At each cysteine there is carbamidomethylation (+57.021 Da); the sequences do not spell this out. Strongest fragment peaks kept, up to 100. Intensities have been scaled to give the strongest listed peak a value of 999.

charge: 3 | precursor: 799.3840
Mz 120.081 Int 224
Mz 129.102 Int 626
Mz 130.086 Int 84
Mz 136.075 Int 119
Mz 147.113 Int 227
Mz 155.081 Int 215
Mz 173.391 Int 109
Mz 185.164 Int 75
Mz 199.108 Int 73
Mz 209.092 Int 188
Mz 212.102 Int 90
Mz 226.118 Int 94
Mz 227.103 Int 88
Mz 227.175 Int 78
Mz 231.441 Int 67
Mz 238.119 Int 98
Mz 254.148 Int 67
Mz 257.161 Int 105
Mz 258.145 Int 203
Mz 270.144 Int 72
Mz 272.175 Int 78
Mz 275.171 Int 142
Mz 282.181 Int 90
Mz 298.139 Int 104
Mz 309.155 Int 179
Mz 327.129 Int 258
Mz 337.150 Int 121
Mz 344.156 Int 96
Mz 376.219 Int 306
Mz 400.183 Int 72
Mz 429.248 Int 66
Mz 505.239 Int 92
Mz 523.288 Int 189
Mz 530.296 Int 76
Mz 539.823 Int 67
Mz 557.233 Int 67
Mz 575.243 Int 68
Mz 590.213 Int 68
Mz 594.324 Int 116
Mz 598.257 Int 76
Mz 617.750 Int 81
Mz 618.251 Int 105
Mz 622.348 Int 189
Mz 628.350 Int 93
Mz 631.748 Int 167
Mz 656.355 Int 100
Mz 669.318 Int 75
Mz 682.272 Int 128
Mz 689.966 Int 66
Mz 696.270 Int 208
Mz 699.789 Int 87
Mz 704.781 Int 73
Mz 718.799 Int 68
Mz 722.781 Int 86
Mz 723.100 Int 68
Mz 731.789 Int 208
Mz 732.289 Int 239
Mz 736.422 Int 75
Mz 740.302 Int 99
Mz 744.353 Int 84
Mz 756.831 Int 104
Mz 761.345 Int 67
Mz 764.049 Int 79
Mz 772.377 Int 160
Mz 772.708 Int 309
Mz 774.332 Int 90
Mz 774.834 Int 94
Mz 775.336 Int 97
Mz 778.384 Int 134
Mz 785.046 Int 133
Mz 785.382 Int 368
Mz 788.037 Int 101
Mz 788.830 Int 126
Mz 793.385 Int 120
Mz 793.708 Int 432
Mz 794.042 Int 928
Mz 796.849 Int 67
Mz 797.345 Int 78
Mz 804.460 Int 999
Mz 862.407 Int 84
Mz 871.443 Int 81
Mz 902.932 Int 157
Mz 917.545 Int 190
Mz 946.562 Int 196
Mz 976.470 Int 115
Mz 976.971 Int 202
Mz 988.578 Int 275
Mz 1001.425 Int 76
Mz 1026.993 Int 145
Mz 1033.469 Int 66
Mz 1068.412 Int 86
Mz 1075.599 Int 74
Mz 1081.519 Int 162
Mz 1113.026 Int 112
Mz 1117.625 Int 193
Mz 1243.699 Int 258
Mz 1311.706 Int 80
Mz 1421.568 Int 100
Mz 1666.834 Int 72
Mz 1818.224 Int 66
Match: [Carbamyl]-KGDTFSCM[Oxidation]VGHEALPLAFTQK
Est. probability: 90%
Modified residues: carbamylation on the N-terminus and oxidation on M8 | Chemical formula: C104H162N28O33S2 | Theoretical neutral mass: 2395.1301 Da | Backbone bonds with an ion: 14 of 20 | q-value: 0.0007 | Observed mass: 2395.130 Da | Residues whose order the peaks leave open: G2-D3, S6-V9, G10-H11, P15-L16
Fragment ions:
- y1, 147.113
- y2, 275.171
- y3, 376.219
- y4, 523.288
- y5, 594.324
- y7, 804.460
- y8, 917.545
- y9, 988.578
- y10, 1117.625
- y12, 1311.706
- y12^2, 656.355
- y16^2, 902.932
- y17^2, 976.470
- y18^2, 1026.993
- y20^2, 1113.026
- b3, 344.156
- b12^2, 704.781
- b13^2, 740.302
- b14^2, 796.849
- y1-18, 129.102
- y1-17, 130.086
- y2-18, 257.161
- y2-17, 258.145
- b2-17, 212.102
- b3-17, 327.129
- b5-17, 575.243
- b9-17, 1068.412
- b11-17^2, 631.748
- b12-17^2, 696.270
- b13-17^2, 731.789
- p-18^3, 793.385
- p-17^3, 793.708
- internal ALP, 282.181
- internal PLAF, 429.248
- internal PLAFT, 530.296
- imm. F, 120.081
- b13-17^2 M+1, 732.289
- p-17^3 M+1, 794.042
- b14^2 M+1, 797.345
- y17^2 M+1, 976.971

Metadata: Experimental condition: organism: human gut microbiota; material: fecal microbes (stool). Protease: trypsin. The instrument in this experiment was Orbitrap Fusion; ions were fragmented by HCD.